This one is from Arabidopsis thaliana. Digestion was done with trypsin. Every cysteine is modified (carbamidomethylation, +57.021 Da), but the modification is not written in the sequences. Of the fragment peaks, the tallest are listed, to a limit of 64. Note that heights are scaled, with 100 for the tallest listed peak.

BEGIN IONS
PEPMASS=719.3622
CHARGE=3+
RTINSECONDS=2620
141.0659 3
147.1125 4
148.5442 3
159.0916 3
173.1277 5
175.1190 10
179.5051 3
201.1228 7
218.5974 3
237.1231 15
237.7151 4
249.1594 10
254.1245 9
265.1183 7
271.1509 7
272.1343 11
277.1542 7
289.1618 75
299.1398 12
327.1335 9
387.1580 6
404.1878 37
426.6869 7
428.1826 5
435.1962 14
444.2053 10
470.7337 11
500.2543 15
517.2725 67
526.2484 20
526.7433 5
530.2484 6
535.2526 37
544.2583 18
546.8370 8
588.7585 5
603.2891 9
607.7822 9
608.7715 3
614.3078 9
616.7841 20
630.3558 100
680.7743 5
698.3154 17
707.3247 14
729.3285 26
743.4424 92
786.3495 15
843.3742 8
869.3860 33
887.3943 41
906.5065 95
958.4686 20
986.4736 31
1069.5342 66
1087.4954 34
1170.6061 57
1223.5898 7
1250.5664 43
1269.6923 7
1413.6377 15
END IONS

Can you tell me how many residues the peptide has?
Length: 18 residues.

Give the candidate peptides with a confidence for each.
NRTQNDGTVTYYLILDNR, 0.99

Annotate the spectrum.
{"175.1190": "y1", "289.1618": "y2", "404.1878": "y3", "517.2725": "y4", "630.3558": "y5", "743.4424": "y6", "906.5065": "y7", "1170.6061": "y9", "1269.6923": "y10", "271.1509": "b2", "500.2543": "b4", "614.3078": "b5", "729.3285": "b6", "786.3495": "b7", "887.3943": "b8", "444.2053": "b8++", "986.4736": "b9", "544.2583": "b10++", "1250.5664": "b11", "1413.6377": "b12", "707.3247": "b12++", "272.1343": "y2-NH3", "387.1580": "y3-NH3", "254.1245": "b2-NH3", "299.1398": "b5-NH3++", "869.3860": "b8-H2O", "435.1962": "b8-H2O++", "535.2526": "b10-H2O++", "616.7841": "b11-H2O++", "698.3154": "b12-H2O++", "958.4686": "a9", "173.1277": "int(TV-CO)", "201.1228": "int(TV)", "237.1231": "int(TY-CO)", "249.1594": "int(YL-CO)", "265.1183": "int(TY)", "277.1542": "int(YL)", "327.1335": "int(YY)", "428.1826": "int(TYY)"}